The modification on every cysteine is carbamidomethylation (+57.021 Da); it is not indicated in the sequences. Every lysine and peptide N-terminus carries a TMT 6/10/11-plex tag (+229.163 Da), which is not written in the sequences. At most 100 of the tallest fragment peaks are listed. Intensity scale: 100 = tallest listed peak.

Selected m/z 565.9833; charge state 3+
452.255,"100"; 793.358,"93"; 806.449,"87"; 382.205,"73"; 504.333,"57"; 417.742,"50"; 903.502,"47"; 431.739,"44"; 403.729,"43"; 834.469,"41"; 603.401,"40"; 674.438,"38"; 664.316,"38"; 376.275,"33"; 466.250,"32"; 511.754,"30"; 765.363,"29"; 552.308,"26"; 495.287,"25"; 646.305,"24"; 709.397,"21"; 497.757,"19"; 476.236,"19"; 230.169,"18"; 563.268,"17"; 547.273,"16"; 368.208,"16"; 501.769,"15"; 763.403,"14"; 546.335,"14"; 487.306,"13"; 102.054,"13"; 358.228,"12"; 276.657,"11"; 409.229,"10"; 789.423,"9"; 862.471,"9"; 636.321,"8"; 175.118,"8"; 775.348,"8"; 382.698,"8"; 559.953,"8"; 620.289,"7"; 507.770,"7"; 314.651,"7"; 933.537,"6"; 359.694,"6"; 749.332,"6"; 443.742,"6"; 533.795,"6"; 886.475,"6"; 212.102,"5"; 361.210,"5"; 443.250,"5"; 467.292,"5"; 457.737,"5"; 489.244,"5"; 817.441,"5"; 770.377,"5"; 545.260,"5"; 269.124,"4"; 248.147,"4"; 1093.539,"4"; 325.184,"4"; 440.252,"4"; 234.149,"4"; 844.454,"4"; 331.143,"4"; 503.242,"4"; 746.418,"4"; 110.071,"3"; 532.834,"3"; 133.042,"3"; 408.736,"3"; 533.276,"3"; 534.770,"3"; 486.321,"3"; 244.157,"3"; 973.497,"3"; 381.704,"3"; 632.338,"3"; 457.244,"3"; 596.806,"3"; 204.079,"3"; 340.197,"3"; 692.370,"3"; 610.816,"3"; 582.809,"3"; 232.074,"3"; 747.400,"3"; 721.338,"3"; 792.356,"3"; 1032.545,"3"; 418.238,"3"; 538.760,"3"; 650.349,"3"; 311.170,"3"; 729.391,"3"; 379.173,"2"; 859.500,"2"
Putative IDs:
#1 QHGPNVCAVQK (confident)
Modifications: only the fixed ones | Elemental formula: C67[13C]8H124N20[15N]2O20S | Mass error: -0.7 ppm | Bond coverage: 10 of 10 | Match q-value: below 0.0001 | Protein: Transforming growth factor-beta-induced protein ig-h3 (TGFBI, A0ABI7XWC1) | Location: 43-53 | Taxon: Felis catus | Observed mass: 1694.928 Da | Order not shown by the fragments: none
Fragment matches:
imm H	110.07
imm C(cam)	133.04
int CA-CO	204.08
int PN	212.10
whole tag	230.17
int CA	232.07
y2-NH3++	244.16
b2++	248.15
int GPN	269.12
b3++	276.66
int PNV	311.17
b4++	325.18
int VCA	331.14
b1	358.23
y1	376.28
b5++	382.21
y5-NH3++	409.23
y5++	417.74
b6++	431.74
a2	467.29
y2-H2O	486.32
y2-NH3	487.31
b2	495.29
b7-NH3++	503.24
y2	504.33
b7++	511.75
b8-NH3++	538.76
b8++	547.27
b3	552.31
b9++	596.81
y3	603.40
b4-NH3	632.34
y4	674.44
b5	763.40
y5-NH3	817.44
y5	834.47
b6-H2O	844.45
b6	862.47
y6	933.54
b8	1093.54

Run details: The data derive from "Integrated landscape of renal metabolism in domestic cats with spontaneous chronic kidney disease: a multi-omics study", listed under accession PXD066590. Source species: Felis catus. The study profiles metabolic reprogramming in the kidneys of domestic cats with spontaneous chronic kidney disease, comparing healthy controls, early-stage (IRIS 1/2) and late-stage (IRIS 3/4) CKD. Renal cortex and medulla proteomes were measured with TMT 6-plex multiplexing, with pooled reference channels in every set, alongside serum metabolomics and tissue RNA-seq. Conditions of this sample: material: kidney cortex. Proteolysis was carried out with trypsin. Data acquired on Orbitrap Fusion Lumos.